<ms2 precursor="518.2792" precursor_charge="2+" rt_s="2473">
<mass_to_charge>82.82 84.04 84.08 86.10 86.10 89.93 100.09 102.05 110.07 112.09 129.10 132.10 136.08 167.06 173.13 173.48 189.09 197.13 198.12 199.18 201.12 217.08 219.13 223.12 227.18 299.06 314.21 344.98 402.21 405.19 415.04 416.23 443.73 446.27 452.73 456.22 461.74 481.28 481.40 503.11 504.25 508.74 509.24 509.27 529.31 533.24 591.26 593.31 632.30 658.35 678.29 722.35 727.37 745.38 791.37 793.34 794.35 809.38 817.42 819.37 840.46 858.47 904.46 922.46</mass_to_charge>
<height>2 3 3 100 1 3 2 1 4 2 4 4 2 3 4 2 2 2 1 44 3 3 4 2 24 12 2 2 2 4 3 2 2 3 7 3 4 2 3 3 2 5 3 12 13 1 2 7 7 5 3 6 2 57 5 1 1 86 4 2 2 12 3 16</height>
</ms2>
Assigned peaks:
132.10: y1
219.13: y2
446.27: y4
593.31: y5
722.35: y6
809.38: y7
405.19: y7^2
922.46: y8
461.74: y8^2
227.18: b2
314.21: b3
817.42: b7
904.46: b8
452.73: b8^2
201.12: y2-H2O
529.31: y5-CH4SO
658.35: y6-CH4SO
745.38: y7-CH4SO
791.37: y7-H2O
858.47: y8-CH4SO
840.46: b8-CH4SO
443.73: b8-H2O^2
199.18: a2
509.27: parent-H2O^2
189.09: int. SE-CO
217.08: int. SE
84.04: imm E-H2O
86.10: imm L/I
102.05: imm E
112.09: imm R-NH3
Top hit: ILSEM[+15.9949]RASL
Conf.: secure, 99%
Mass error: +0.8 ppm | Bonds covered: 7 of 8 | Source protein: 2'-5'-oligoadenylate synthase 3 (OAS3, Q9Y6K5) | Organism: Homo sapiens | Observed mass: 1034.544 Da | Residues the ladder does not order: R6-A7

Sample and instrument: Source species: Homo sapiens. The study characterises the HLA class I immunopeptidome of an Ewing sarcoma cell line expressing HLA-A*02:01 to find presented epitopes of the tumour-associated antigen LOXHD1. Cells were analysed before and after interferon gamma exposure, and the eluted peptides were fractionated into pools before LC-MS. The experiment did not involve protease digestion of the sample. The fragmentation method was HCD, and the measurements were made on Orbitrap Fusion.